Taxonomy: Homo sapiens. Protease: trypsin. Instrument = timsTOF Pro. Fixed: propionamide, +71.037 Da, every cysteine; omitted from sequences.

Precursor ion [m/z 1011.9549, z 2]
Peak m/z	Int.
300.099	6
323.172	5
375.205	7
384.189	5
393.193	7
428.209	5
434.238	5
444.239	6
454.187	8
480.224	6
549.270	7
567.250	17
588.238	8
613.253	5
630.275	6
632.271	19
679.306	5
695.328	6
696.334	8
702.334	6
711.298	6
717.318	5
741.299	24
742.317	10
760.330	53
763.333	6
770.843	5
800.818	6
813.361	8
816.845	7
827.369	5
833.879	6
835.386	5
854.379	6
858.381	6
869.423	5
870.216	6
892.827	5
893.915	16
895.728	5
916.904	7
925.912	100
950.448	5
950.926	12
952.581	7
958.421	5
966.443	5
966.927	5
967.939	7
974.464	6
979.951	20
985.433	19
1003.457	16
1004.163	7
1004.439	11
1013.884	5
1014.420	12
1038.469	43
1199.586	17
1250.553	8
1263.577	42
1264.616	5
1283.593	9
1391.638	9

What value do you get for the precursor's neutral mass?
Computed: 2021.895 Da. Method: (m/z − 1.00728) × 2.

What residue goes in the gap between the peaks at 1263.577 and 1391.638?
gap=128.061; residue=glutamine (Q); residue mass=128.059

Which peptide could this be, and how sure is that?
1. TAPSAGM[Oxidation]QPQPSLCSSAM[Oxidation]R (almost certain)

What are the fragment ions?
- internal PQP, 323.172
- y_3, 393.193
- b_5, 428.209
- y_4, 480.224
- y_5, 567.250
- b_7, 632.271
- y_12^2+, 696.334
- y_6, 741.299
- b_8-18, 742.317
- b_8, 760.330
- y_15^2+, 833.879
- y_7, 854.379
- y_17-64^2+, 893.915
- y_17-18^2+, 916.904
- y_17^2+, 925.912
- y_9-64, 974.464
- prec-64^2+, 979.951
- b_10, 985.433
- prec-17^2+, 1003.457
- y_9, 1038.469
- y_11-64, 1199.586
- y_11, 1263.577
- b_13-18, 1264.616
- y_12, 1391.638